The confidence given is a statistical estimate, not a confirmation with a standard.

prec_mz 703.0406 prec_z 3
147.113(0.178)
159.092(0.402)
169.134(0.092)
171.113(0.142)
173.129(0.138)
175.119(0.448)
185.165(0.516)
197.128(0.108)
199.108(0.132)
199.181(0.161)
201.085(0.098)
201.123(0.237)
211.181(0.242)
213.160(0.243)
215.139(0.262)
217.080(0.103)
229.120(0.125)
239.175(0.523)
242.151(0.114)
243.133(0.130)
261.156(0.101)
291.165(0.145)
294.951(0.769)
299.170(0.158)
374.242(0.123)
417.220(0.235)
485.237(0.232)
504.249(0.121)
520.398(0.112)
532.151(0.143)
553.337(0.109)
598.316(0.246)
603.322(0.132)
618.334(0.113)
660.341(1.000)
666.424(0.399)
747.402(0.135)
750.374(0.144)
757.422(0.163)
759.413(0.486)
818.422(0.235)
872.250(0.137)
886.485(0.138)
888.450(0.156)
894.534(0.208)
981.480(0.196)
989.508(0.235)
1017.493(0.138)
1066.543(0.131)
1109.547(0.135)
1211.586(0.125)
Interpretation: [Carbamidomethyl]-IQDALSTVLQYAEDVLSGK
Match confidence: 85%
Other possibilities: other (15%)
Error: +7.4 ppm
Share of listed intensity explained: 16%
Bond coverage: 10 of 18
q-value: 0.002
From protein: Eukaryotic translation initiation factor 3 subunit F (EIF3F, O00303)
Location: 279-297
Organism: Homo sapiens
Fragment ions: 598.316 (b5), 818.422 (y8), 485.237 (b4), 981.480 (y9), 147.113 (y1), 299.170 (b2), 291.165 (y3), 171.113 (b1), 1109.547 (y10), 618.334 (y6)

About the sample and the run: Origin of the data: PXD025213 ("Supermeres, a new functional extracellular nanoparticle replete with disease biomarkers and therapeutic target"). Organism of origin: Homo sapiens. The peptides come from proteins digested with trypsin. Data were collected with HCD fragmentation on Q Exactive Plus.